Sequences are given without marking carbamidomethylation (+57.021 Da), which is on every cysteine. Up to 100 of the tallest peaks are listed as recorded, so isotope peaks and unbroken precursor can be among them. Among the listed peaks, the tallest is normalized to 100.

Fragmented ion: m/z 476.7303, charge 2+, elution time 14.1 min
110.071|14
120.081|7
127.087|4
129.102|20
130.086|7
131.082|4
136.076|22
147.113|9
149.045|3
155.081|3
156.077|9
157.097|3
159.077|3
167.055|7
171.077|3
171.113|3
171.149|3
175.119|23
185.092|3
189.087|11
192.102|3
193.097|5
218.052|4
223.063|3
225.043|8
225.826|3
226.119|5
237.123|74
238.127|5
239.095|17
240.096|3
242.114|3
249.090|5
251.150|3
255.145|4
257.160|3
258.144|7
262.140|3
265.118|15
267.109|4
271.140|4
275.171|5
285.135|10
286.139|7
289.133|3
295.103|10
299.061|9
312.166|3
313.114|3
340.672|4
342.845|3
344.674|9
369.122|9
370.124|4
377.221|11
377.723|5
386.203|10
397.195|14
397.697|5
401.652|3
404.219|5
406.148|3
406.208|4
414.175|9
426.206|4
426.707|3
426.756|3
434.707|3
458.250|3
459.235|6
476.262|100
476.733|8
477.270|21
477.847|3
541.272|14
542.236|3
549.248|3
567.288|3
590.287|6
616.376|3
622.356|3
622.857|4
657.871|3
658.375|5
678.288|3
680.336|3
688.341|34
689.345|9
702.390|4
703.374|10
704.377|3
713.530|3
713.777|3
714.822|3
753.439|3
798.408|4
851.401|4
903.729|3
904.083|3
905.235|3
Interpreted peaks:
110.071 → immonium H
120.081 → immonium F
129.102 → y1-H2O
130.086 → y1-NH3
136.076 → immonium Y
147.113 → y1
237.123 → a2
238.127 → a2 isotope
257.160 → y2-H2O
258.144 → y2-NH3
265.118 → b2
271.140 → y4²⁺
275.171 → y2
344.674 → y5²⁺
386.203 → y3-H2O
414.175 → FHE internal
426.206 → y6²⁺
426.707 → y6²⁺ isotope
476.733 → prec²⁺
541.272 → y4
542.236 → FHEQ internal
549.248 → b4
678.288 → b5
688.341 → y5
689.345 → y5 isotope
851.401 → y6
Peptide call: TYFHEQK (99%)
Error: +1.1 ppm
Bonds covered: 6 of 6
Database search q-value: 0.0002
Observed mass: 951.446 Da

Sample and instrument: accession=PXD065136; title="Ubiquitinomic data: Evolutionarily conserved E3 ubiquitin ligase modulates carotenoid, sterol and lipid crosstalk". The biological source of the sample is Phaffia rhodozyma. Protein cleavage by trypsin. Instrument: Q Exactive HF-X, HCD.